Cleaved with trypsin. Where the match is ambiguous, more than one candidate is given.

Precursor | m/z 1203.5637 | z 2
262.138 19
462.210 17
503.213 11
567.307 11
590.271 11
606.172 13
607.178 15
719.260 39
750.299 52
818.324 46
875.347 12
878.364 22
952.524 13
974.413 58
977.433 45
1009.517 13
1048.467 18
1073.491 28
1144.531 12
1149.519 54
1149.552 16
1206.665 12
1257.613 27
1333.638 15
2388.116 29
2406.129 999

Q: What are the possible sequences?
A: GC[+57.0215]SADDIVGVVAITAVQC[+57.0215]QAEDK
How sure: very strong, 99%
Runners-up: none

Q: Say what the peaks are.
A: 262.138: y2, 462.210: y4, 590.271: y5, 750.299: y6, 878.364: y7, 977.433: y8, 1048.467: y9, 1149.519: y10, 1333.638: y12, 606.172: b6, 719.260: b7, 818.324: b8, 875.347: b9, 974.413: b10, 1073.491: b11, 1144.531: b12, 1257.613: b13

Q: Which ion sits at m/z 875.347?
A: Ion b9 is the peak at m/z 875.347: the first 9 residues (GCSADDIVG), charge 1+.